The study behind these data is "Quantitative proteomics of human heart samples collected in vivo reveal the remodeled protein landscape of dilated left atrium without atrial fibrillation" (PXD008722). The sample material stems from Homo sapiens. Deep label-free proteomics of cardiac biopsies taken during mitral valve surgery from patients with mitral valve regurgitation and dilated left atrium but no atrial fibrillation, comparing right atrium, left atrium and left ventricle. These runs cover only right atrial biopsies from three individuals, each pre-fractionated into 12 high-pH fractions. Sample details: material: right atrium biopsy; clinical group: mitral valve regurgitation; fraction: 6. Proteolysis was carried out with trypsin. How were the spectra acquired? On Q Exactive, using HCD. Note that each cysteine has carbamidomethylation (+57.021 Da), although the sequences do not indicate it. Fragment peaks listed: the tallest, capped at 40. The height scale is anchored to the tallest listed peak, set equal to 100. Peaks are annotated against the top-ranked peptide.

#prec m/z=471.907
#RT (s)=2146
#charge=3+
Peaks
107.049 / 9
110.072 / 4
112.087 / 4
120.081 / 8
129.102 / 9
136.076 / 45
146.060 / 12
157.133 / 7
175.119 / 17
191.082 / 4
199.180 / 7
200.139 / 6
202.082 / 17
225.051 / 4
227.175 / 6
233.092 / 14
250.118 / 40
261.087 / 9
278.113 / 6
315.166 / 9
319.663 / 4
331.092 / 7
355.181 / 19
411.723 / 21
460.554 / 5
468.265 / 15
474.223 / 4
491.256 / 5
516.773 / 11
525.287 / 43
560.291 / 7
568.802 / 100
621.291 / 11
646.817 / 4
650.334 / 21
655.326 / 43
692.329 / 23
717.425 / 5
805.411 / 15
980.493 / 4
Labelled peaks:
| m/z | ion |
|---|---|
| 175.119 | y1 +R |
| 319.663 | y4^2 +FCR |
| 355.181 | y5^2 +A |
| 411.723 | y6^2 +L |
| 468.265 | y7^2 +L |
| 525.287 | y8^2 +N |
| 568.802 | y9^2 +S |
| 650.334 | y10^2 +Y |
| 278.113 | b2 +NY |
| 474.223 | y3-NH3 |
| 621.291 | y4-NH3 |
| 692.329 | y5-NH3 |
| 805.411 | y6-NH3 |
| 516.773 | y8-NH3^2 |
| 560.291 | y9-NH3^2 |
| 261.087 | b2-NH3 |
| 250.118 | a2 |
| 199.180 | internal-LL-CO |
| 202.082 | internal-SN |
| 227.175 | internal-LL |
| 315.166 | internal-SNL |
| 112.087 | immonium R-NH3 |
| 120.081 | immonium F |
| 136.076 | immonium Y |
Possible identities:
  NYSNLLAFCRR | 99%
Monoisotopic mass: 1412.6983 Da; Cleavages seen: 8 of 10; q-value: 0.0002; Protein match: Metaxin-2 (MTX2, O75431); Protein positions: 238-248; Organism: Homo sapiens; Neutral mass: 1412.699 Da; Order taken from the database: F8-R10